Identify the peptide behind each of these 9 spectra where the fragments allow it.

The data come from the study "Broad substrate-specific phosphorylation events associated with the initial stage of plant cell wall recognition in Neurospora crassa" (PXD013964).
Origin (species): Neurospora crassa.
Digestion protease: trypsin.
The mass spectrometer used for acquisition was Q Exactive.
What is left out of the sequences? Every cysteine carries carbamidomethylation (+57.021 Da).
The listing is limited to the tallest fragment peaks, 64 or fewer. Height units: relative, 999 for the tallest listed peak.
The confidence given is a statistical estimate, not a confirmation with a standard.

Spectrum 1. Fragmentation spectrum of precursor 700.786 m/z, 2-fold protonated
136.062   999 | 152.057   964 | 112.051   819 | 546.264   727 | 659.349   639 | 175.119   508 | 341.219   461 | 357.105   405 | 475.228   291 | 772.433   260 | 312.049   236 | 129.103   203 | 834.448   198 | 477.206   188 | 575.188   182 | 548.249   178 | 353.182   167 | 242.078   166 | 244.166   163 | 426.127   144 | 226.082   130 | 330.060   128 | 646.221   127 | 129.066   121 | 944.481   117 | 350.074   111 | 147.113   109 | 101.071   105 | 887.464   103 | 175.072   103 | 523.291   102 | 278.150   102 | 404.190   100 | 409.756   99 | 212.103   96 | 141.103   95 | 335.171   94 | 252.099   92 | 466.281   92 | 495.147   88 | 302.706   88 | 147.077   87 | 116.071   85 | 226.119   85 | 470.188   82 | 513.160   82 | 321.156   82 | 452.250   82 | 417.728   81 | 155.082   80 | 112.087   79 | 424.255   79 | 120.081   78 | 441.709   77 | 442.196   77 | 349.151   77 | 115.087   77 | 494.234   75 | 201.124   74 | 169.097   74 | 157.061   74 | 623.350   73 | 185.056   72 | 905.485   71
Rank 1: SSS[+79.9663]DGDIIAANDR
Reliability: moderate
Lower-ranked matches: SS[+79.9663]SDGDIIAANDR (very weak); S[+79.9663]SSDGDIIAANDR (very weak)
The fragments leave the site open.
Peaks accounted for, assuming the first: 112.087 [imm. R-NH3], 147.077 [a2], 157.061 [b2-H2O], 175.072 [b2], 175.119 [y1], 404.190 [y3], 475.228 [y4], 546.264 [y5], 659.349 [y6], 772.433 [y7], 887.464 [y8], 944.481 [y9]

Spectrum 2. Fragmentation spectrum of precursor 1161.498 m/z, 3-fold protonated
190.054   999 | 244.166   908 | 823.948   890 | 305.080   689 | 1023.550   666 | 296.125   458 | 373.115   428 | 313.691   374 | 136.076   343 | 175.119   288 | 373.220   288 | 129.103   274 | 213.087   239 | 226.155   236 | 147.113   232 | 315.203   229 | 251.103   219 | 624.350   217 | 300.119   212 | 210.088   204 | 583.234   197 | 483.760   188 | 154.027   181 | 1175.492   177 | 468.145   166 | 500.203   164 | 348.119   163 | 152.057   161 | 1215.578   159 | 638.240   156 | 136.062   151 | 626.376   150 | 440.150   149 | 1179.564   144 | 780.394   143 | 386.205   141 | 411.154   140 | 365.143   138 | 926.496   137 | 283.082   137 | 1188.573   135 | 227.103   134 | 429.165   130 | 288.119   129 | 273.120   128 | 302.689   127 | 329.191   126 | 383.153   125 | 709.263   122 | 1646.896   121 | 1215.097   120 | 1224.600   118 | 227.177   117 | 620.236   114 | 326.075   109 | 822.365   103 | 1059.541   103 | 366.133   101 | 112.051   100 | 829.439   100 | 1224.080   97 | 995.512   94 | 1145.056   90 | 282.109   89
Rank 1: GST[+79.9663]PDSEALASS[+79.9663]DDEVDPLRQEPPPTSTQAPK
Reliability: weak
Lower-ranked matches: GS[+79.9663]TPDSEALASS[+79.9663]DDEVDPLRQEPPPTSTQAPK (very weak); GST[+79.9663]PDSEALAS[+79.9663]SDDEVDPLRQEPPPTSTQAPK (very weak)
The fragments leave the site open.
Peaks accounted for, assuming the first: 129.103 [y1-H2O], 147.113 [y1], 226.155 [y2-H2O], 244.166 [y2], 282.109 [int PDS-H2O], 288.119 [int SEA], 300.119 [int PDS], 315.203 [y3], 326.075 [b3], 429.165 [int PDSE], 500.203 [int PDSEA], 624.350 [int PLRQE], 823.948 [y15²⁺], 829.439 [y8], 926.496 [y9], 995.512 [y18²⁺], 1023.550 [y10], 1145.056 [y21-H3PO4²⁺], 1188.573 [y22-H3PO4²⁺], 1224.080 [y23-H3PO4²⁺], 1646.896 [y15]

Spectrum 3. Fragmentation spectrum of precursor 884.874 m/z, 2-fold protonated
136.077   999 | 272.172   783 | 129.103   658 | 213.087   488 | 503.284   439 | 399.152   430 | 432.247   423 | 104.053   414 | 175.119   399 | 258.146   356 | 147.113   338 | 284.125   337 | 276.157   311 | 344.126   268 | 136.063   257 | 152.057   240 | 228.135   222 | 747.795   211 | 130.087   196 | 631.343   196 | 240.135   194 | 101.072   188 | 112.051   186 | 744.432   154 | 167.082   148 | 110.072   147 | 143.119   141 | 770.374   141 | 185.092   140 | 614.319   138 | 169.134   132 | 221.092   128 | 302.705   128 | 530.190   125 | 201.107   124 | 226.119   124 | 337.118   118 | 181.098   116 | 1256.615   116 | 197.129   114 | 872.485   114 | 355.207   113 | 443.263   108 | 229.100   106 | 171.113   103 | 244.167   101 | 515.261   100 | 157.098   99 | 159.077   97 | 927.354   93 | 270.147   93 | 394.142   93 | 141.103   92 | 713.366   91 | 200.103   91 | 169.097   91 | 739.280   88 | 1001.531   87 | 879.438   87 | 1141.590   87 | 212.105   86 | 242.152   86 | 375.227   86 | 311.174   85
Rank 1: MPDADS[+79.9663]AEQLQAGVEK
Reliability: very strong
Peaks accounted for: 101.072 [imm. Q], 104.053 [imm. M], 129.103 [y1-H2O], 130.087 [y1-NH3], 147.113 [y1], 201.107 [a2], 228.135 [int AGV], 229.100 [b2], 258.146 [y2-H2O], 276.157 [y2], 284.125 [int PDA], 344.126 [b3], 375.227 [y3], 399.152 [int PDAD], 432.247 [y4], 503.284 [y5], 530.190 [b5], 614.319 [y6-NH3], 631.343 [y6], 744.432 [y7], 770.374 [y15-H3PO4²⁺], 872.485 [y8], 927.354 [b9-H3PO4], 1001.531 [y9], 1141.590 [y11-H3PO4], 1256.615 [y12-H3PO4]

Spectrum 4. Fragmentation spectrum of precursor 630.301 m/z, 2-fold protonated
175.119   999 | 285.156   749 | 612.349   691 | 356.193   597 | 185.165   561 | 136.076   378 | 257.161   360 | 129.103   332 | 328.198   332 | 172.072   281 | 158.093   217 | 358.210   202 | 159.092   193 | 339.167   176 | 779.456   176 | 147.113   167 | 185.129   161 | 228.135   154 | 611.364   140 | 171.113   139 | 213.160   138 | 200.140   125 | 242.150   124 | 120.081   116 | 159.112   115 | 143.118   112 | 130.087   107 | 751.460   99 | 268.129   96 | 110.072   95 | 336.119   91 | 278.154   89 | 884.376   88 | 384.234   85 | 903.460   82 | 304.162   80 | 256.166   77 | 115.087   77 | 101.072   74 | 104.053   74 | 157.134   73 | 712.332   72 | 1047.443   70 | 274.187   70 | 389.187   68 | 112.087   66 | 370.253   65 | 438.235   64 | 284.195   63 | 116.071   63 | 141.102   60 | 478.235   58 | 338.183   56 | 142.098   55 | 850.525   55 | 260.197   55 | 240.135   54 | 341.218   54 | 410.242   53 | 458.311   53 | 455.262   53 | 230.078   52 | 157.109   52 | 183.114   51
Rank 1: LVYGDYAAEMK
Reliability: very strong
Peaks accounted for: 104.053 [imm. M], 129.103 [y1-H2O], 130.087 [y1-NH3], 136.076 [imm. Y], 147.113 [y1], 185.165 [a2], 213.160 [b2], 278.154 [y2], 358.210 [b3-H2O], 389.187 [y3-H2O], 478.235 [y4], 712.332 [y6], 884.376 [y8], 1047.443 [y9]

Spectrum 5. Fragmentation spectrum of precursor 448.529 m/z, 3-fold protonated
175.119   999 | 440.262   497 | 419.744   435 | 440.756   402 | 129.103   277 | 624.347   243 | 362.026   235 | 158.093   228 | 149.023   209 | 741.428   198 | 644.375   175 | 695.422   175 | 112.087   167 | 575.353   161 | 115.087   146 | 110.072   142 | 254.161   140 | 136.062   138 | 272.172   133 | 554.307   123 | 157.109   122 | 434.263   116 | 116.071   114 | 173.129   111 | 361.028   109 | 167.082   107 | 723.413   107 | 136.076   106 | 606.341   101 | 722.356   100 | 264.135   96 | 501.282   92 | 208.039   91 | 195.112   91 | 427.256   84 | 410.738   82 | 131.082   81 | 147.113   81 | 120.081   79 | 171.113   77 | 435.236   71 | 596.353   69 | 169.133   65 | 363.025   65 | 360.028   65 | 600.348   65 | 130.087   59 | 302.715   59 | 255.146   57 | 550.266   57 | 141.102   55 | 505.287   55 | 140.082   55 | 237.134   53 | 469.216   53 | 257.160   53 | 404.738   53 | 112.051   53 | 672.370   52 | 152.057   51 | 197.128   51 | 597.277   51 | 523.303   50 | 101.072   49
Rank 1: RNT[+79.9663]DAGVDYPR
Reliability: very strong
Peaks accounted for: 112.087 [imm. R-NH3], 136.076 [imm. Y], 157.109 [y1-H2O], 158.093 [y1-NH3], 175.119 [y1], 254.161 [y2-H2O], 255.146 [y2-NH3], 272.172 [y2], 435.236 [y3], 469.216 [b4-H3PO4], 550.266 [y4], 597.277 [b6-H3PO4]

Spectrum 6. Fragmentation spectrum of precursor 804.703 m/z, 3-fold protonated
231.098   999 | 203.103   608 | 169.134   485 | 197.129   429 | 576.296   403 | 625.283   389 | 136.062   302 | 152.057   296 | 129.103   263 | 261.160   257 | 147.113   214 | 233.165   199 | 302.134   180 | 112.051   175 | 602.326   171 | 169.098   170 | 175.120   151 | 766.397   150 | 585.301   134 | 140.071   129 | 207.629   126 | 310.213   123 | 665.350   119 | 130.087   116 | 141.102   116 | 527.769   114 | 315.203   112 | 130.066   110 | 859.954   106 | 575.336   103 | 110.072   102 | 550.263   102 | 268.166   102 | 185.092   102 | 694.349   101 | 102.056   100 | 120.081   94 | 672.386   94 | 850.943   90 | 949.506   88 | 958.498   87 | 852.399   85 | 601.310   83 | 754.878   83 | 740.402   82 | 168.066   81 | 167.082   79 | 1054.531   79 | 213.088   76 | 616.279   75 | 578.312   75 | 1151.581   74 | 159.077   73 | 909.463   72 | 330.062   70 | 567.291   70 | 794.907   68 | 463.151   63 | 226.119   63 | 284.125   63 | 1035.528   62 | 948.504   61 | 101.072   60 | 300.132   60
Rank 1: TEAPVLSASQS[+79.9663]KSS[+79.9663]LTSGSSSIK
Reliability: very weak
Lower-ranked matches: TEAPVLS[+79.9663]ASQSKSS[+79.9663]LTSGSSSIK (very weak); TEAPVLSAS[+79.9663]QSKSS[+79.9663]LTSGSSSIK (very weak); TEAPVLSASQS[+79.9663]KS[+79.9663]SLTSGSSSIK (very weak)
The fragments leave the site open.
Peaks accounted for, assuming the first: 101.072 [imm. Q], 102.056 [imm. E], 129.103 [y1-H2O], 130.087 [y1-NH3], 147.113 [y1], 203.103 [a2], 213.088 [b2-H2O], 231.098 [b2], 268.166 [int APV], 284.125 [b3-H2O], 302.134 [b3], 310.213 [int PVL], 578.312 [y6], 665.350 [y7], 766.397 [y8], 852.399 [y17-H3PO4²⁺], 948.504 [y10-H3PO4], 1035.528 [y11-H3PO4]

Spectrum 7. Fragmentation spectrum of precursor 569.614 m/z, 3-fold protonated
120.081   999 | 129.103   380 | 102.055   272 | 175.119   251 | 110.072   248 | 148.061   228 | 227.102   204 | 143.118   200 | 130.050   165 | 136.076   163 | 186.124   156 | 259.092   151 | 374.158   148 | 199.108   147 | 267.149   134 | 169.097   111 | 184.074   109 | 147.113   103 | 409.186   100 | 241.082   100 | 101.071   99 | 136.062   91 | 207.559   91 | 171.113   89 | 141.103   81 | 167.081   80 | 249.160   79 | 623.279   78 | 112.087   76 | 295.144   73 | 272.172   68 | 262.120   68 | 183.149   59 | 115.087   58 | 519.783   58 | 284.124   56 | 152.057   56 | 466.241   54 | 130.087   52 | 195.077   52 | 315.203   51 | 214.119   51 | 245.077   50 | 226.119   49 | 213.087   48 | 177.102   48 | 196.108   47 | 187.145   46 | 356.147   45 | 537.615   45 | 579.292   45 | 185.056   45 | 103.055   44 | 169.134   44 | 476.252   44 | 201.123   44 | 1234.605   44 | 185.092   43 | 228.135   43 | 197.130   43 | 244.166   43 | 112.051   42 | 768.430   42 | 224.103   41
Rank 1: AVQEAIHAGEIDVPEE
Reliability: strong
Peaks accounted for: 101.071 [imm. Q], 102.055 [imm. E], 110.072 [imm. H], 130.050 [y1-H2O], 143.118 [a2], 148.061 [y1], 171.113 [b2], 259.092 [y2-H2O], 356.147 [y3-H2O], 374.158 [y3], 1234.605 [b12]

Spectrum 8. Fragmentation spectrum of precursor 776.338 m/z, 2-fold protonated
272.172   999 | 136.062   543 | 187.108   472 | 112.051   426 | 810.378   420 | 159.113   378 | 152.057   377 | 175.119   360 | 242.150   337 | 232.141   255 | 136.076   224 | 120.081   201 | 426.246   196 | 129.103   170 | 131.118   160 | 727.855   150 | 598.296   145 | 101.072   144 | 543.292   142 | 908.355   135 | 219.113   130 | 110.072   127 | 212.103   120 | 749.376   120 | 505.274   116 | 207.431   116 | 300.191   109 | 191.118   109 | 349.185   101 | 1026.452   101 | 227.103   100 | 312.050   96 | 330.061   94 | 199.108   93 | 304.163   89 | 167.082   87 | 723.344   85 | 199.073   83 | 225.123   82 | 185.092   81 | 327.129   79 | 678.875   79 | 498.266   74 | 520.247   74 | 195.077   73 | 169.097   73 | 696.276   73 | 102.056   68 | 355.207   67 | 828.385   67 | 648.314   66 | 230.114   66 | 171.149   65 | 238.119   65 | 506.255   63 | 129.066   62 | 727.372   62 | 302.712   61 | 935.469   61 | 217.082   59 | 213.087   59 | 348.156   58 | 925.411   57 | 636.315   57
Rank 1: SVLQTDPDGDAT[+79.9663]PR
Reliability: very strong
Peaks accounted for: 101.072 [imm. Q], 159.113 [a2], 169.097 [b2-H2O], 175.119 [y1], 187.108 [b2], 272.172 [y2], 300.191 [b3], 355.207 [y3-H3PO4], 426.246 [y4-H3PO4], 598.296 [y6-H3PO4], 696.276 [y6], 810.378 [y8-H3PO4], 908.355 [y8], 925.411 [y9-H3PO4], 1026.452 [y10-H3PO4]

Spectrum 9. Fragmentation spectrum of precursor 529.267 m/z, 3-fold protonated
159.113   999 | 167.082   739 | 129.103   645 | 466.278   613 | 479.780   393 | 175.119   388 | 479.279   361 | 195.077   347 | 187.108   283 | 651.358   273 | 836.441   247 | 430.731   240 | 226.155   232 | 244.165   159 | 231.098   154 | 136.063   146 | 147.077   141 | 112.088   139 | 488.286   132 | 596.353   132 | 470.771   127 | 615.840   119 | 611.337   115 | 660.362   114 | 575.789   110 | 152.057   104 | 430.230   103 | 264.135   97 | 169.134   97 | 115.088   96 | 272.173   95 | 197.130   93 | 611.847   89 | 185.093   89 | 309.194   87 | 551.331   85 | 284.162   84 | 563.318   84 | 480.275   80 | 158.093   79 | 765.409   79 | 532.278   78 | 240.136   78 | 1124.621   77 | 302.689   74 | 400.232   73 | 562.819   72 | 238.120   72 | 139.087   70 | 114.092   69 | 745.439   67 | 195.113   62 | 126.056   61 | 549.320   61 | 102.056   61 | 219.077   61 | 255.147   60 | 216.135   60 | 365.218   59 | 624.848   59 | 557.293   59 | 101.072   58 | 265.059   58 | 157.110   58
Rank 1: SVASQNRPVT[+79.9663]PPPR
Reliability: strong
Peaks accounted for: 101.072 [imm. Q], 112.088 [imm. R-NH3], 157.110 [y1-H2O], 158.093 [y1-NH3], 159.113 [a2], 175.119 [y1], 187.108 [b2], 240.136 [b3-H2O], 255.147 [y2-NH3], 272.173 [y2], 466.278 [y4], 549.320 [y5-H3PO4], 615.840 [y11-H3PO4²⁺], 651.358 [y12-H3PO4²⁺], 745.439 [y7-H3PO4]